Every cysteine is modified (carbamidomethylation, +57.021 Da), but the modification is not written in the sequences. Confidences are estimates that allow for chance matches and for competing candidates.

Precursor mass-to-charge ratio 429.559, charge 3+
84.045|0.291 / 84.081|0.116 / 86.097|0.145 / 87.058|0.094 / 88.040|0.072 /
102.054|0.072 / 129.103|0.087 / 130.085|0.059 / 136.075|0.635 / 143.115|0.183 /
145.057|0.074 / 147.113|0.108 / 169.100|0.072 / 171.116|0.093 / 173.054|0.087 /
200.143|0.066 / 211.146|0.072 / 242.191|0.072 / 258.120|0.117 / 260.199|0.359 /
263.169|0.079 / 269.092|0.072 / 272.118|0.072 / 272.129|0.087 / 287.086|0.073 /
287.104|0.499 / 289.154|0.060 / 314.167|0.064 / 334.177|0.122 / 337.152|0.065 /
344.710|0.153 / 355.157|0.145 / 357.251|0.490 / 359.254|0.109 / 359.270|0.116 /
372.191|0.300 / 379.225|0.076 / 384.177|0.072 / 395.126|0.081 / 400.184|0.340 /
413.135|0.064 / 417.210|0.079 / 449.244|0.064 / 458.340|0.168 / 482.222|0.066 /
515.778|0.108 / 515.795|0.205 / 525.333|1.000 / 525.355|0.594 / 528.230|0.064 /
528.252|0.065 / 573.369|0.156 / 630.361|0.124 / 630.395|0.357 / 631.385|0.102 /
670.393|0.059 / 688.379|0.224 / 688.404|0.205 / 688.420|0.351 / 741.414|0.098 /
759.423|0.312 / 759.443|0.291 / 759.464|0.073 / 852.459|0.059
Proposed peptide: DGNIQEGDVVLK
Match confidence: 99%
PTMs: none
Molecular formula: C54H91N15O21
Matched intensity: 35%
Backbone bonds with an ion: 10 of 11
Protein match: Tight junction protein 1 (TJP1, Q07157)
Neutral mass: 1285.655 Da
Order taken from the database: D1-G2
Fragment annotation: [(84.05, "immonium E-18"), (84.08, "immonium K-17"), (86.10, "immonium L/I"), (88.04, "a1"), (129.10, "y1-18"), (130.09, "y1-17"), (147.11, "y1"), (173.05, "b2"), (260.20, "y2"), (269.09, "b3-18"), (287.10, "b3"), (359.27, "y3"), (372.19, "a4"), (400.18, "b4"), (458.34, "y4"), (528.25, "b5"), (573.37, "y5"), (630.40, "y6"), (741.41, "y7-18"), (759.42, "y7")]

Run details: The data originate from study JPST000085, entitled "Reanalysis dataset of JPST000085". The sample under study is from Homo sapiens. Sample conditions: strain: 585A1 induced pluripotent stem cell line; material: cells. For digestion, trypsin was used. Data were collected on TripleTOF 5600.